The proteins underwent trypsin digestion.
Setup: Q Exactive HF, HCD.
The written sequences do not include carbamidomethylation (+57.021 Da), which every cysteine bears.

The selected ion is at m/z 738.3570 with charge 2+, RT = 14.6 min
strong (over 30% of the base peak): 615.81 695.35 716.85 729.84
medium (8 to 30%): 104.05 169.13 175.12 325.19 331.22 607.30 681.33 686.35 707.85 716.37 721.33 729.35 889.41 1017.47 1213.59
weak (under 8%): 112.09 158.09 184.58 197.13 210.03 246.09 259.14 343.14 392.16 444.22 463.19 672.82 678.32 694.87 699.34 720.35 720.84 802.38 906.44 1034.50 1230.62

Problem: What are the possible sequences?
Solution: [+43.0058]-AMPVQSGSQSERR - good

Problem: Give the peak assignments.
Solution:
104.05: immonium M
112.09: immonium R-NH3
158.09: y1-NH3
169.13: int(PV-CO)
175.12: y1
197.13: int(PV)
246.09: b2
325.19: int(PVQ)
331.22: y2
343.14: b3
607.30: y11-NH3++
615.81: y11++
672.82: y12-NH3++
681.33: y12++
729.35: precursor-H2O++
729.84: precursor-NH3++
802.38: y7-NH3
889.41: y8-NH3
906.44: y8
1017.47: y9-NH3
1034.50: y9
1213.59: y11-NH3
1230.62: y11

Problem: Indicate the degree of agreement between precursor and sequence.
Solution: Error in ppm: +3.2 (calculated m/z 738.3546).

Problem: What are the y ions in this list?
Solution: y1, y2, y8, y9, y11 and y12.

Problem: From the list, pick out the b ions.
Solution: b2 and b3.

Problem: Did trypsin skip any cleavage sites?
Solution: No cut occurred after R12, so the count is 1.